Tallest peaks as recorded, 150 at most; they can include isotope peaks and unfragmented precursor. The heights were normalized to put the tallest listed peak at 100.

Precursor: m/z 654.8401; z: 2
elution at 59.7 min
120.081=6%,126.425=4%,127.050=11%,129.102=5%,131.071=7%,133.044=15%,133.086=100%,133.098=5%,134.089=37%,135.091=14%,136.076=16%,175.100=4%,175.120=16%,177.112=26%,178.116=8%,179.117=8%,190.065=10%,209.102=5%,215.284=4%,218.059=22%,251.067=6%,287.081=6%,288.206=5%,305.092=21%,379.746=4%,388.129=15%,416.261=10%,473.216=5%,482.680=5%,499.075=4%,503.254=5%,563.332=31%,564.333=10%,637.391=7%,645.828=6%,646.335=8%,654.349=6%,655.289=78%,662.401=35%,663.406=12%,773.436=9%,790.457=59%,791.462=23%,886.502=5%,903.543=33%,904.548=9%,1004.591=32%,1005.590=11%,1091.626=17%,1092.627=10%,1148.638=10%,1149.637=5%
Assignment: C(+57.02)GSTLQVFQIR 99%
PTMs: carbamidomethylation on C1 | Molecular formula: C56H93N17O17S | Share of listed intensity explained: 55% | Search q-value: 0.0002 | Protein match: DNA, SC102 (AO090102000599, Q2U9Z9) | Location: 465-475 | Organism: Aspergillus oryzae | Residues whose order the peaks leave open: none
Ions assigned:
120.081 imm(F)
133.044 a1
175.120 y1
190.065 a2
218.059 b2
287.081 b3-H2O
288.206 y2
305.092 b3
388.129 b4-H2O
416.261 y3
563.332 y4
564.333 y4+i
645.828 parent-H2O²⁺
646.335 parent-NH3²⁺
662.401 y5
663.406 y5+i
773.436 y6-NH3
790.457 y6
791.462 y6+i
886.502 y7-NH3
903.543 y7
904.548 y7+i
1004.591 y8
1005.590 y8+i
1091.626 y9
1092.627 y9+i
1148.638 y10
1149.637 y10+i

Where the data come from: Organisms in this study: Lathyrus oleraceus and Aspergillus oryzae RIB40. Digest: trypsin. Recorded on Orbitrap Exploris 480.